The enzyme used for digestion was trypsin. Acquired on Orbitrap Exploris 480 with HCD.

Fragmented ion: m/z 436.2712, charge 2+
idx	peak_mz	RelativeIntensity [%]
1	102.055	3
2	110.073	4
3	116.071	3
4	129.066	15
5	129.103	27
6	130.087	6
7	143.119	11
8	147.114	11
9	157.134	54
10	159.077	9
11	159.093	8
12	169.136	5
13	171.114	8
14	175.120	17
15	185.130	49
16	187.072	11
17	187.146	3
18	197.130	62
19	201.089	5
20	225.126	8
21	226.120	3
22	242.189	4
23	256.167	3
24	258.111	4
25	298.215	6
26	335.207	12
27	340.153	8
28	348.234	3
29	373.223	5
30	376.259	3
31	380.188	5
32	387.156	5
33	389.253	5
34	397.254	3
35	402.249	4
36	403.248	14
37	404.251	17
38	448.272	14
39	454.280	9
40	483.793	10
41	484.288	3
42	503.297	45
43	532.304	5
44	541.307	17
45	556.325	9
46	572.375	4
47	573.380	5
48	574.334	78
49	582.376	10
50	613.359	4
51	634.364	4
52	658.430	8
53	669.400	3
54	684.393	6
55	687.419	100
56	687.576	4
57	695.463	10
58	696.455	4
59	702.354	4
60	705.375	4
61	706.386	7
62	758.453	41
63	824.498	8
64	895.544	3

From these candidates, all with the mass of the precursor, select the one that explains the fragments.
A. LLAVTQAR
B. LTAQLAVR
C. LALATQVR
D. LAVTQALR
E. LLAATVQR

Answer: C

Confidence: probable, 90%
Matched peaks:
y(6): 687.419
y(5): 574.334
a(2): 157.134
b(2): 185.130
y(4): 503.297
y(7): 758.453
y(1): 175.120
y(6)-18^2: 335.207
y(5)-18: 556.325
b(3): 298.215
y(3): 402.249
int(ALA): 256.167